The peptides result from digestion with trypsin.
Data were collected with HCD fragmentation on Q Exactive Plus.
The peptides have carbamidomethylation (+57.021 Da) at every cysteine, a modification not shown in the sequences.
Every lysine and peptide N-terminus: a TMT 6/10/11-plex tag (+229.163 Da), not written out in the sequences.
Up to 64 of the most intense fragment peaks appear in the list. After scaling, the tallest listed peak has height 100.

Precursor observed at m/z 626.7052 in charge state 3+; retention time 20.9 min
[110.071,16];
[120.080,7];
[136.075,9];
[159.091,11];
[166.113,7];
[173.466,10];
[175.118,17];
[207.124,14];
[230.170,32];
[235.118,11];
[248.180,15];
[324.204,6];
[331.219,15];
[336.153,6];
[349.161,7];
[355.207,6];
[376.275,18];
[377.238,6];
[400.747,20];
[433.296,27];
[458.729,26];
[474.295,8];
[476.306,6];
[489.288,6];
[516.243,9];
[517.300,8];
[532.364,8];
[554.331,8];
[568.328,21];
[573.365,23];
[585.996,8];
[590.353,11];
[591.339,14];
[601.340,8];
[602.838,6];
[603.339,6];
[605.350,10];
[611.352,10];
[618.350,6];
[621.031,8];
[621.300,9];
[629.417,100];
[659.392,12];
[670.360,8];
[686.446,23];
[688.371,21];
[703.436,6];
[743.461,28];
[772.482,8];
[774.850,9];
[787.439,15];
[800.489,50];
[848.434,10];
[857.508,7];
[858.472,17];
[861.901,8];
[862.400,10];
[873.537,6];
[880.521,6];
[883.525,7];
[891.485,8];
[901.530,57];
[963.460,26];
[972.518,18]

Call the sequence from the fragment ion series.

The neutral mass is 1877.094 Da for the 3+ precursor at m/z 626.7052.

In the y series, reading runs from the C-terminus and begins at water plus a proton (19.018):
y1 376.275: +357.257 = K(+229.16)
y2 433.296: +57.021 = G
y3 532.364: +99.068 = V
y4 629.417: +97.053 = P
y5 743.461: +114.044 = N
y6 880.521: +137.060 = H
Gap from the last y ion to MH+: 997.58 = an unread stretch

b ladder from the N-terminus, baseline proton = 1.007:
b2 474.295: +473.288 = possibly F + P, or L/I + M, after taking off the terminal +229.16
b3 573.365: +99.070 = V
b4 686.446: +113.081 = L/I
b5 800.489: +114.043 = N
b6 901.530: +101.041 = T

The complement of y 880.521 lies 97.06 from b 901.530: P

From these steps alone: <gap 473.288>VLNTPHNPVGK. L = Leu or Ile.

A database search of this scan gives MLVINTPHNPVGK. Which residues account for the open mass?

[+229.1629]-ML weighs 473.287, for the gap of 473.288.
The peptide's calculated mass is 1877.096 Da.

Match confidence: 0.99
Fragment matches: y1 376.275; y2 433.296; y3 532.364; y4 629.417; y5 743.461; y6 880.521; y7^2 489.288; b2 474.295; b3 573.365; b4 686.446; b5 800.489; b6 901.530; b8^2 568.328; b6-H2O 883.525; a6 873.537; p-NH3^3 621.031; internal-PH-CO 207.124; internal-PH 235.118; internal-PHN 349.161; imm(H) 110.071; cleaved tag 230.170